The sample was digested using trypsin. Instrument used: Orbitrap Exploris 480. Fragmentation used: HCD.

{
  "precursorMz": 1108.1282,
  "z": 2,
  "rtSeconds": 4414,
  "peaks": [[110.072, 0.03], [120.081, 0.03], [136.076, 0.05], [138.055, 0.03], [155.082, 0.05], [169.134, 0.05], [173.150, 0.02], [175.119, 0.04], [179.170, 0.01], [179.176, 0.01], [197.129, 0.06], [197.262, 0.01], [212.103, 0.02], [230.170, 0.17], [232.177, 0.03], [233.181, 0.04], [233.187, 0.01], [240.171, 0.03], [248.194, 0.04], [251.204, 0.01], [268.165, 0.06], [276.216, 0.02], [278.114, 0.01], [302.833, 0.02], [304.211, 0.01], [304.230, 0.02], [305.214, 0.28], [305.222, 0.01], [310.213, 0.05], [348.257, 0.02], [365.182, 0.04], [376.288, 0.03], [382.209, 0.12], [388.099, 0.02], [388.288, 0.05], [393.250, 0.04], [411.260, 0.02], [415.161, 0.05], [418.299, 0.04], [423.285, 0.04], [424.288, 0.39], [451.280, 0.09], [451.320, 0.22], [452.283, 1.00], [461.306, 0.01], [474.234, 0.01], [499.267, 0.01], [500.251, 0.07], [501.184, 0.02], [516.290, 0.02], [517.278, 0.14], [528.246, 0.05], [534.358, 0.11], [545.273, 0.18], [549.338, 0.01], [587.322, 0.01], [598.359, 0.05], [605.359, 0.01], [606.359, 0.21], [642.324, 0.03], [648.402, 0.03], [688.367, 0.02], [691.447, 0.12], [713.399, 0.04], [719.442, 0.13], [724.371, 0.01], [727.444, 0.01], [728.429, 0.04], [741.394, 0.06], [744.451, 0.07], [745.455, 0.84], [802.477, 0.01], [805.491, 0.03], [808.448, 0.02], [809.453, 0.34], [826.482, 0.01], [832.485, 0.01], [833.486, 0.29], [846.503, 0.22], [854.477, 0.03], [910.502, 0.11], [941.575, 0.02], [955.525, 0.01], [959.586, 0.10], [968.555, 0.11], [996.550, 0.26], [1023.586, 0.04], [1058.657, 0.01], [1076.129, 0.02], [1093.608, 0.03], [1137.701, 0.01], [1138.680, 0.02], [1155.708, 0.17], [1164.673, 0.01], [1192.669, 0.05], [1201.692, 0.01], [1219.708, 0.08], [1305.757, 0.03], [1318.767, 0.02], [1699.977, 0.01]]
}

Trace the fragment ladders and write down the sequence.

The neutral mass of the precursor (m/z 1108.1282, 2+) is 2214.242 Da.

y ions, from the C-terminus, starting at water plus a proton (19.018):
y1 451.320: +432.302 = K(+304.21)
y2 598.359: +147.039 = M(+15.99)
y4 809.453: +211.094 = a gap consistent with N + P
y5 910.502: +101.049 = T
y6 1023.586: +113.084 = L/I
y8 1219.708: +196.122 = a gap consistent with P + V
Remaining mass between the last y ion and MH+: 995.54 = an open gap

b series from the N-terminal end, starting value H+ (1.007):
b1 452.283: +451.276 = F with the terminal +304.21
b2 549.338: +97.055 = P
b3 606.359: +57.021 = G
b4 719.442: +113.083 = L/I
b5 833.486: +114.044 = N
b6 996.550: +163.064 = Y
b7 1093.608: +97.058 = P
b8 1192.669: +99.061 = V
b9 1305.757: +113.088 = L/I

These singly charged ions give only part of the sequence: (tmtpro)-FPGLNYPVLT{211.094}M(ox)K(tmtpro). Read L as L or I.

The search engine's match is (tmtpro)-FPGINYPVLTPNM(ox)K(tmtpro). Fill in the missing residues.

211.094: PN, 211.096 by calculation
Total: 2214.237 Da calculated, 2214.242 Da from the precursor.

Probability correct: 0.99
Annotated peaks: b1 = 452.283 | y4-CH4SO = 745.455 | a1 = 424.288 | y4 = 809.453 | b5 = 833.486 | cleaved tag = 305.214 | b6 = 996.550 | y1 = 451.320 | y5-CH4SO = 846.503 | b3 = 606.359 | internal-PGINY = 545.273 | y8-CH4SO = 1155.708 | b4 = 719.442 | a4 = 691.447 | internal-PGIN = 382.209 | a6 = 968.555 | y5 = 910.502 | y2-CH4SO = 534.358 | y6-CH4SO = 959.586 | y8 = 1219.708 | internal-PGI = 268.165 | internal-PV = 197.129 | y2 = 598.359 | internal-PG = 155.082 | internal-PVL = 310.213 | internal-PV-CO = 169.134 | b8 = 1192.669 | imm Y = 136.076 | y6 = 1023.586 | y3-CH4SO = 648.402 | a5 = 805.491 | b9 = 1305.757 | imm F = 120.081 | internal-PGINYP = 642.324 | b7 = 1093.608 | internal-PVLT = 411.260 | y9-CH4SO = 1318.767 | internal-PN = 212.103 | prec-CH4SO++ = 1076.129 | y13-CH4SO = 1699.977 | a8 = 1164.673 | y7-CH4SO = 1058.657 | y8-H2O = 1201.692 | internal-NYPV = 474.234 | internal-NY = 278.114 | b2 = 549.338